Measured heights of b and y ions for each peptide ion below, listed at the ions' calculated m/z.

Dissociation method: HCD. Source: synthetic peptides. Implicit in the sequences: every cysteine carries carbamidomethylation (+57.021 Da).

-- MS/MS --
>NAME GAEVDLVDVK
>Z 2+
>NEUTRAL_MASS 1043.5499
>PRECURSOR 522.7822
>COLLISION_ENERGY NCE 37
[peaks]
129.066 / 999 b2+; 147.113 / 354 y1+; 246.181 / 916 y2+; 258.108 / 589 b3+; 287.184 / 9 y5++;
344.697 / 3 y6++; 357.177 / 47 b4+; 361.208 / 621 y3+; 394.232 / 3 y7++; 460.277 / 410 y4+;
472.204 / 14 b5+; 573.361 / 340 y5+; 585.288 / 12 b6+; 688.388 / 748 y6+; 787.456 / 396 y7+;
916.499 / 127 y8+

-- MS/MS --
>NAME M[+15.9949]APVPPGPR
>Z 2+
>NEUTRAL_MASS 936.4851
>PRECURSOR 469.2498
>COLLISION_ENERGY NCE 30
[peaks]
175.119 / 6 y1+; 219.080 / 214 b2+; 262.153 / 397 y5++; 272.172 / 3 y2+; 316.133 / 30 b3+;
329.193 / 11 y3+; 360.214 / 74 y7++; 395.732 / 3 y8++; 415.201 / 32 b4+; 426.246 / 52 y4+;
523.299 / 552 y5+; 622.367 / 42 y6+; 719.420 / 999 y7+; 790.457 / 53 y8+

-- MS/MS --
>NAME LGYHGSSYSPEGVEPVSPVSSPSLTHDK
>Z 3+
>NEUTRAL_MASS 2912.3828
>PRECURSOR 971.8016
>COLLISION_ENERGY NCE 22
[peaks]
262.140 / 18 y2+; 399.199 / 29 y3+; 471.235 / 38 b4+; 500.246 / 28 y4+; 584.304 / 294 y11++;
615.289 / 26 b6+; 618.270 / 154 b12++; 627.820 / 255 y12++; 667.804 / 176 b13++; 725.880 / 802 y14++;
732.326 / 365 b14++; 780.852 / 126 b15++; 790.402 / 143 y15++; 797.415 / 103 y7+; 830.386 / 135 b16++;
865.384 / 97 b8+; 868.447 / 80 y17++; 873.902 / 180 b17++; 884.447 / 84 y8+; 952.416 / 156 b9+;
971.479 / 999 y9+; 981.494 / 73 y19++; 1015.479 / 19 b20++; 1070.548 / 37 y10+; 1106.542 / 20 y21++;
1107.521 / 19 b22++; 1150.058 / 31 y22++; 1167.600 / 404 y11+; 1178.511 / 49 b11+; 1193.574 / 21 y23++;
1207.579 / 48 b24++; 1222.085 / 48 y24++; 1235.533 / 56 b12+; 1254.632 / 203 y12+; 1334.601 / 126 b13+;
1353.701 / 31 y13+; 1450.754 / 260 y14+; 1463.644 / 369 b14+; 1579.796 / 34 y15+; 1659.765 / 62 b16+;
1746.797 / 35 b17+

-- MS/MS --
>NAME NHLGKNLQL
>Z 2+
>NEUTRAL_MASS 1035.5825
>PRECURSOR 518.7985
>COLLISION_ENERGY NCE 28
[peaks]
132.102 / 35 y1+; 252.109 / 999 b2+; 260.160 / 137 y2+; 332.680 / 13 b6++; 365.193 / 372 b3+;
373.245 / 23 y3+; 389.222 / 112 b7++; 453.251 / 306 b8++; 461.777 / 293 y8++; 487.287 / 47 y4+;
550.310 / 42 b5+; 615.382 / 28 y5+; 664.353 / 43 b6+; 672.404 / 415 y6+; 777.437 / 158 b7+;
785.488 / 450 y7+; 905.495 / 29 b8+; 922.547 / 4 y8+

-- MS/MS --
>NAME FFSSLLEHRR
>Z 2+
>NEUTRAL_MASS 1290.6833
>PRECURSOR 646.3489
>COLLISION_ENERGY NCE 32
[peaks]
175.119 / 999 y1+; 295.144 / 383 b2+; 331.220 / 37 y2+; 355.706 / 39 y5++; 382.176 / 119 b3+;
412.248 / 106 y6++; 455.764 / 156 y7++; 468.279 / 512 y3+; 499.281 / 332 y8++; 572.815 / 280 y9++;
582.292 / 45 b5+; 597.322 / 113 y4+; 710.406 / 141 y5+; 824.419 / 67 b7+; 910.522 / 71 y7+;
961.478 / 73 b8+; 997.554 / 215 y8+; 1117.579 / 287 b9+; 1144.622 / 35 y9+

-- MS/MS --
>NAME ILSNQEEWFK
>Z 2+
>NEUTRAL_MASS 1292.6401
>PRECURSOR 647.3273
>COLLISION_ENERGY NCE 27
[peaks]
147.113 / 60 y1+; 227.175 / 325 b2+; 294.181 / 80 y2+; 314.207 / 45 b3+; 428.250 / 9 b4+;
433.706 / 11 y6++; 480.261 / 84 y3+; 490.727 / 21 y7++; 534.243 / 38 y8++; 556.309 / 11 b5+;
590.785 / 81 y9++; 609.303 / 62 y4+; 685.352 / 5 b6+; 738.346 / 91 y5+; 814.394 / 7 b7+;
866.404 / 72 y6+; 980.447 / 121 y7+; 1000.473 / 6 b8+; 1067.479 / 999 y8+; 1147.542 / 6 b9+;
1180.563 / 135 y9+

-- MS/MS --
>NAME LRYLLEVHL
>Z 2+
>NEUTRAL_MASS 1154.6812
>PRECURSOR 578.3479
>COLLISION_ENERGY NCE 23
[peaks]
132.102 / 6 y1+; 269.161 / 378 y2+; 270.192 / 25 b2+; 368.229 / 203 y3+; 394.737 / 9 b6++;
444.271 / 19 b7++; 497.272 / 26 y4+; 512.801 / 999 b8++; 521.806 / 270 y8++; 546.340 / 15 b4+;
610.356 / 18 y5+; 659.424 / 43 b5+; 723.440 / 8 y6+; 788.466 / 288 b6+; 886.503 / 31 y7+;
887.535 / 517 b7+; 1024.594 / 7 b8+

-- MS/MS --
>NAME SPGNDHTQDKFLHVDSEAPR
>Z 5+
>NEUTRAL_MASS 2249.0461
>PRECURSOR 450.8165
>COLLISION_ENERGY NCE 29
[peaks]
136.589 / 114 y2++; 175.119 / 274 y1+; 185.092 / 139 b2+; 272.172 / 999 y2+; 343.209 / 509 y3+;
455.723 / 111 y8++; 472.251 / 121 y4+; 493.232 / 77 b13+++; 526.255 / 73 b14+++; 559.283 / 487 y5+;
564.597 / 227 b15+++; 585.799 / 55 y10++; 674.310 / 564 y6+; 689.328 / 125 y18+++; 773.379 / 225 y7+;
910.438 / 62 y8+

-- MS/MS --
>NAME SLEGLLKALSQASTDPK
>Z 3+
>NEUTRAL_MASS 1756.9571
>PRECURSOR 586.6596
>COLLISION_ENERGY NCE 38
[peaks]
147.113 / 117 y1+; 201.123 / 330 b2+; 244.166 / 999 y2+; 330.166 / 24 b3+; 359.193 / 29 y3+;
387.187 / 35 b4+; 460.240 / 28 y4+; 500.271 / 28 b5+; 547.272 / 98 y5+; 573.312 / 42 y11++;
618.309 / 118 y6+; 629.854 / 25 y12++; 714.906 / 35 y14++; 746.368 / 39 y7+; 779.428 / 46 y15++;
812.488 / 66 b8+; 833.400 / 112 y8+; 946.484 / 67 y9+; 1012.604 / 14 b10+; 1017.521 / 159 y10+;
1145.616 / 52 y11+

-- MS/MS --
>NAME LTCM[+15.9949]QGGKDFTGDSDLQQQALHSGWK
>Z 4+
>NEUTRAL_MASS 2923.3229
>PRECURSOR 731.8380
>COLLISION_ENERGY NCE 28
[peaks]
147.113 / 573 y1+; 215.139 / 974 b2+; 375.170 / 186 b3+; 390.214 / 142 y3+; 463.746 / 108 y8++;
477.246 / 559 y4+; 504.218 / 272 b9++; 527.775 / 137 y9++; 590.952 / 138 y16+++; 591.804 / 147 y10++;
614.305 / 547 y5+; 628.276 / 113 b11++; 648.346 / 334 y11++; 650.264 / 142 b5+; 678.317 / 328 y18+++;
705.860 / 147 y12++; 749.376 / 414 y13++; 759.029 / 199 y21+++; 798.426 / 643 y7+; 815.330 / 433 b15++;
835.400 / 999 y15++; 850.727 / 264 y23+++; 885.924 / 686 y16++; 892.402 / 147 b8+; 904.071 / 844 y24+++;
926.484 / 495 y8+; 937.754 / 378 y25+++; 959.458 / 320 y17++; 1007.428 / 161 b9+; 1054.543 / 395 y9+;
1182.601 / 159 y10+